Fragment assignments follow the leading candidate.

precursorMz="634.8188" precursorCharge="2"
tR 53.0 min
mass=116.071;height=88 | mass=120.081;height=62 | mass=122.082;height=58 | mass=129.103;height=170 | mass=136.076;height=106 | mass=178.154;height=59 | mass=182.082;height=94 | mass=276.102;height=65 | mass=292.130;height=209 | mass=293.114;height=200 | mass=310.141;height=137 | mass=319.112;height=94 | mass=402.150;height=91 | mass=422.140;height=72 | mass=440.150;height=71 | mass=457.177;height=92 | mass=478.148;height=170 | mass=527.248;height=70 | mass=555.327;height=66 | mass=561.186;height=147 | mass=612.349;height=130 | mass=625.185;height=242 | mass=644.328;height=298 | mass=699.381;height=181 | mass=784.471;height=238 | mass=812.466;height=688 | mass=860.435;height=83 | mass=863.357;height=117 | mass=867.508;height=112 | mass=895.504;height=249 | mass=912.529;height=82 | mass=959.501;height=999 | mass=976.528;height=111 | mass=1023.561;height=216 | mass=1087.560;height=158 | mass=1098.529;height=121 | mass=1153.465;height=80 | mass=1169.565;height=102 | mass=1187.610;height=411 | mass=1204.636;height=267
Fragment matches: y1 182.082, y2 310.141, y3 457.177, y9 1098.529, y10 1169.565, b5 555.327, b6 612.349, b7 699.381, b8 812.466, b9 959.501, b10 1087.560, y2-H2O 292.130, y2-NH3 293.114, y3-NH3 440.150, b9-CH4SO 895.504, b10-CH4SO 1023.561, a8 784.471, int. M(ox)Q 276.102, Y immonium 136.076
Best match: VADRLGSLM(ox)QY
ID confidence: almost certain, 99%
Competing matches: none found
Chemical formula: C54H89N15O18S; Monoisotopic mass: 1267.6231 Da; Precursor mass error: -0.0 ppm; Share of listed intensity explained: 59%; Cleavages seen: 8 of 10; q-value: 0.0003; Organism: Homo sapiens; Observed mass: 1267.623 Da; Order taken from the database: D3-L5

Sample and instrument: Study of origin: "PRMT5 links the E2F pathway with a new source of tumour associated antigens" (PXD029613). The biological source of the sample is Homo sapiens. Conditions of this sample: strain: HCT116; material: colon cancer cells. Peptides analyzed as is, no protease digest. Acquisition was done on Orbitrap Fusion Lumos.